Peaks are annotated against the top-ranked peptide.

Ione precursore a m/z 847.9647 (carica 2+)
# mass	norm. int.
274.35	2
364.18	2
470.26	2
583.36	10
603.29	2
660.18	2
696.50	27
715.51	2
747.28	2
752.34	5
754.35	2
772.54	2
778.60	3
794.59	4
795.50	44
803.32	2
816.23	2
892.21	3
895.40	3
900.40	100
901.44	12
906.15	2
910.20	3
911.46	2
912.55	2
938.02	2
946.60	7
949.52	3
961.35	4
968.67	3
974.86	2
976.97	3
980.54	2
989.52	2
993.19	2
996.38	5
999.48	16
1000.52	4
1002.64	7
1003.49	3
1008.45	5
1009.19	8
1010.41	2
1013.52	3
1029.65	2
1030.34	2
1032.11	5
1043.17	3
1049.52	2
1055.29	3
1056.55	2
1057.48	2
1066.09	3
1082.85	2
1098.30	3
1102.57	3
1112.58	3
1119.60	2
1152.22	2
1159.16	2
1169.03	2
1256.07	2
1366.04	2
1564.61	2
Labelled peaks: y(7) 803.32 | y(8) 900.40 | y(9) 999.48 | y(10) 1112.58 | b(5) 470.26 | b(6) 583.36 | b(7) 696.50 | b(8) 795.50 | y(8) 13C 901.44 | y(9) 13C 1000.52
Suggested sequence: (fo)-GIISALLVPPETEEAK
ID confidence: toss-up, 40%
Lower-ranked matches: something unlisted (toss-up, 60%)
Neutral mass: 1693.915 Da

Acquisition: The sample was obtained from Homo sapiens. Proteins were digested with trypsin. These are CID spectra acquired on LTQ Orbitrap Elite. Low-resolution MS/MS; allow 0.5 m/z on fragment masses.